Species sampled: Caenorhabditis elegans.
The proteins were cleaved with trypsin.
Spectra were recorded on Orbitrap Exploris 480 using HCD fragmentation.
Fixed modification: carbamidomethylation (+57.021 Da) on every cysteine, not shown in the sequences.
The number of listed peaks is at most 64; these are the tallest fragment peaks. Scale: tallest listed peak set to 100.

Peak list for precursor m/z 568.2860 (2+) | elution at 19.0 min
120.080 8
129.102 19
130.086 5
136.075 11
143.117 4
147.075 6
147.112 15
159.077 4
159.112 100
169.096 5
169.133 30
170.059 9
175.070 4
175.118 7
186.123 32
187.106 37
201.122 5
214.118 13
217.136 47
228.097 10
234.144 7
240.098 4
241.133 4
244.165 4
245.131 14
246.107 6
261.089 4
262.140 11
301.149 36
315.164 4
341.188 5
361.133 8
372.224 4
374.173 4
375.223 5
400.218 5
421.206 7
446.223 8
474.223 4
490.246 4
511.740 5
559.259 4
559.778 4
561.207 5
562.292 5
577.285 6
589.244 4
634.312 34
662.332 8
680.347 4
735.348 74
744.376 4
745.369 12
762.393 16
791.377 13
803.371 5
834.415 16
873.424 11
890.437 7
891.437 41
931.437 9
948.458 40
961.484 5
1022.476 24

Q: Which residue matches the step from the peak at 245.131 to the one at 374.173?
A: The spacing comes out at 129.042. That corresponds to glutamate (E), residue mass 129.043.

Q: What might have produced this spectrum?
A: IMEQGTELSK, fairly high

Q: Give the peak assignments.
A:
mz,ion
217.136,a2
891.437,y8
1022.476,y9
129.102,y1-H2O
762.393,y7
147.112,y1
245.131,b2
745.369,y7-NH3
873.424,y8-H2O
446.223,y8++
234.144,y2
130.086,y1-NH3
511.740,y9++
559.259,b5
374.173,b3
559.778,prec-NH3++
Likely co-fragmented peptide: SVNVTGSDIDK, 2+, precursor 567.79. Ions: b2 187.106, y2 262.140, b3 301.149, y3 375.223, b4 400.218, y4 490.246, y7 735.348, y8 834.415, y9 948.458